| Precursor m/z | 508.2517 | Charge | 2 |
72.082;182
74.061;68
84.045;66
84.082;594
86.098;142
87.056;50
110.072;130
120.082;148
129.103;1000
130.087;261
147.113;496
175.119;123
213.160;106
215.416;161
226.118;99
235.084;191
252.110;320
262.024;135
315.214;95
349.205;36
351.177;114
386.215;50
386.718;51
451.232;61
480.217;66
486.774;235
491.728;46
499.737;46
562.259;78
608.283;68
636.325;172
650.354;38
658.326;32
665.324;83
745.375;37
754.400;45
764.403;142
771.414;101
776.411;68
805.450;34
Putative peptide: NHVEQFNK (0.99)
Modified residues: none; Calculated monoisotopic mass: 1014.4883 Da; Explained intensity: 67%; Order not shown by the fragments: F6-N7
Fragment ions:
72.082: immonium V
84.045: immonium E-H2O
84.082: immonium K-NH3
87.056: a1
110.072: immonium H
120.082: immonium F
129.103: y1-H2O
130.087: y1-NH3
147.113: y1
235.084: b2-NH3
252.110: b2
351.177: b3
451.232: y7^2+
480.217: b4
499.737: precursor-NH3^2+
608.283: b5
665.324: y5
764.403: y6

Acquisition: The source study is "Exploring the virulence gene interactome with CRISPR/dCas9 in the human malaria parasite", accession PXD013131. organism=Plasmodium falciparum 3D7. Experimental condition: strain: 3D7. For digestion, trypsin was used. Tandem mass spectra were obtained on Q Exactive HF-X by means of HCD fragmentation.